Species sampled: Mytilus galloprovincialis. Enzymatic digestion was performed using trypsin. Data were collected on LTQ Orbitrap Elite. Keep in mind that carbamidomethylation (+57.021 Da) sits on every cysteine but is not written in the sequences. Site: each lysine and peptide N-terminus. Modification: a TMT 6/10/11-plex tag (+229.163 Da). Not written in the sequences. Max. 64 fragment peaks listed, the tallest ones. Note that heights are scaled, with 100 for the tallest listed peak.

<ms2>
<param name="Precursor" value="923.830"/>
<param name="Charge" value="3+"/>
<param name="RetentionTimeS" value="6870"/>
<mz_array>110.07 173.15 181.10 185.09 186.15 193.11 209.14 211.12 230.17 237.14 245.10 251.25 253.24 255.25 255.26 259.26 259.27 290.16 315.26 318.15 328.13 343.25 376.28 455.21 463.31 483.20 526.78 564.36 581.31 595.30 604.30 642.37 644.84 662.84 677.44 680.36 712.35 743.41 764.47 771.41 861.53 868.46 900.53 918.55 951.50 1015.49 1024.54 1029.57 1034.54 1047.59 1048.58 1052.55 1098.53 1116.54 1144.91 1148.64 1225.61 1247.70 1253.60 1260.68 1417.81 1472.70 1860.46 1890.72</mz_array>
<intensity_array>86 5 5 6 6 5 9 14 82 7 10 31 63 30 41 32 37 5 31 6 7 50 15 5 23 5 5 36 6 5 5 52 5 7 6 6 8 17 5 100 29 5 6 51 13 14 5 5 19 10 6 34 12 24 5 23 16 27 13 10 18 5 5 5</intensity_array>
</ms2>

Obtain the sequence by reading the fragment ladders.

In neutral form, the 3+ precursor at m/z 923.830 has a mass of 2768.468 Da.

y series, reading in from the C-terminus, initial value water plus a proton (19.018):
y1 376.28: +357.26 = K(+229.16)
y2 463.31: +87.03 = S
y3 564.36: +101.05 = T
y4 677.44: +113.08 = L/I
y5 764.47: +87.03 = S
y6 861.53: +97.06 = P
y7 918.55: +57.02 = G
y8 1047.59: +129.04 = E
y9 1148.64: +101.05 = T
y10 1247.70: +99.06 = V
y12 1417.81: +170.11 = a gap, perhaps A + V, or G + L/I
Taking the last y ion from MH+ leaves 1351.67 = residues left unassigned

b-ion series, N-terminus onward, starting at 1.007 (a proton):
b1 343.25: +342.24 = L/I with the terminal +229.16
b 642.37: +299.12 = residues left unassigned
b 771.41: +129.04 = E
b 868.46: +97.05 = P
b 1015.49: +147.03 = M(+15.99)
b 1116.54: +101.05 = T
b 1253.60: +137.06 = H

Given the precursor mass, the b ion at 1253.60 and the y ion at 1417.81 break bonds that are 99.07 apart: V

Putting the steps together: L[299.12 Da]EPM(+15.99)THV[170.11 Da]VTEGPSLTSK. This is not a full sequence. Mass does not tell L from I, so L stands for either.

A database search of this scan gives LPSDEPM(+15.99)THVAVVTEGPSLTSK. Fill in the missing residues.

299.12: PSD, 299.112 by calculation
170.11: AV, 170.106 by calculation
The whole peptide comes to 2768.467 Da, against 2768.468 measured.

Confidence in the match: 0.99
Fragment assignments:
110.07: immonium H
185.09: int(PS)
209.14: int(HV-CO)
230.17: cleaved tag
237.14: int(HV)
245.10: int(PM(+15.99))
315.26: a1
343.25: b1
376.28: y1
463.31: y2
483.20: int(PM(+15.99)TH)
564.36: y3
642.37: b4
677.44: y4
712.35: b11^2
743.41: a5
764.47: y5
771.41: b5
861.53: y6
868.46: b6
900.53: y7-H2O
918.55: y7
951.50: b7-CH4SO
1015.49: b7
1029.57: y8-H2O
1047.59: y8
1052.55: b8-CH4SO
1098.53: b8-H2O
1116.54: b8
1148.64: y9
1225.61: a9
1247.70: y10
1253.60: b9
1417.81: y12